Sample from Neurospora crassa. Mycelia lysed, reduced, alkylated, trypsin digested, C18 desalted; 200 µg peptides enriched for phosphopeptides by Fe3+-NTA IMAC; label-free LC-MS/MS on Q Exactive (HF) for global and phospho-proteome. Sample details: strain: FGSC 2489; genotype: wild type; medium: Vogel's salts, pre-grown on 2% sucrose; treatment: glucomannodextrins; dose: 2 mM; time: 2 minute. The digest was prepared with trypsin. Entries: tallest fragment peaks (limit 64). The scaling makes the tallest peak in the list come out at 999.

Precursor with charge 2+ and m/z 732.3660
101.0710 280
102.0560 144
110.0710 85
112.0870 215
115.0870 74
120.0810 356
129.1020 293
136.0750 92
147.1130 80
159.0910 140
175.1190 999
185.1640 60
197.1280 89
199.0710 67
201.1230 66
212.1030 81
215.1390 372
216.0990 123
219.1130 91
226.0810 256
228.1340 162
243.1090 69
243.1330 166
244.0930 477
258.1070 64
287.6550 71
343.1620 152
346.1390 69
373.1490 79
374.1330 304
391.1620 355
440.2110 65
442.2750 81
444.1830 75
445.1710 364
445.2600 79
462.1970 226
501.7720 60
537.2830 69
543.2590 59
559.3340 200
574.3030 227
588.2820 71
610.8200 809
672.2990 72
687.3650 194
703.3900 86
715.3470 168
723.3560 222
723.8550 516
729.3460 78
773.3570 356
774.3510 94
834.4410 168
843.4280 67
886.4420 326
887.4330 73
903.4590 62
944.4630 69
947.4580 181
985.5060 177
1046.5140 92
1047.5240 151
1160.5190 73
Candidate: QDFAVITDENRR (very strong, 99%)
Monoisotopic mass: 1462.7165 Da | Precursor error: +0.7 ppm | Matched intensity: 68% | Bonds covered: 7 of 11 | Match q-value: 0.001 | Species: Neurospora crassa | Precursor neutral mass: 1462.717 Da
Fragment ions:
101.0710 280 a1
102.0560 144 immonium E
110.0710 85 ?
112.0870 215 immonium R-NH3
115.0870 74 ?
120.0810 356 immonium F
129.1020 293 ?
136.0750 92 ?
147.1130 80 ?
159.0910 140 ?
175.1190 999 y1
185.1640 60 ?
197.1280 89 internal-IT-H2O
199.0710 67 ?
201.1230 66 ?
212.1030 81 ?
215.1390 372 internal-IT
216.0990 123 a2
219.1130 91 internal-FA
226.0810 256 b2-H2O
228.1340 162 ?
243.1090 69 ?
243.1330 166 ?
244.0930 477 b2
258.1070 64 ?
287.6550 71 ?
343.1620 152 ?
346.1390 69 ?
373.1490 79 b3-H2O
374.1330 304 b3-NH3
391.1620 355 b3
440.2110 65 ?
442.2750 81 ?
444.1830 75 b4-H2O
445.1710 364 b4-NH3
445.2600 79 y3
462.1970 226 b4
501.7720 60 y8^2+
537.2830 69 y9^2+
543.2590 59 b5-H2O
559.3340 200 ?
574.3030 227 y4
588.2820 71 ?
610.8200 809 y10^2+
672.2990 72 y5-NH3
687.3650 194 ?
703.3900 86 ?
715.3470 168 ?
723.3560 222 parent-H2O^2+
723.8550 516 parent-NH3^2+
729.3460 78 ?
773.3570 356 y6-NH3
774.3510 94 ?
834.4410 168 ?
843.4280 67 ?
886.4420 326 y7-NH3
887.4330 73 ?
903.4590 62 y7
944.4630 69 ?
947.4580 181 ?
985.5060 177 y8-NH3
1046.5140 92 ?
1047.5240 151 ?
1160.5190 73 ?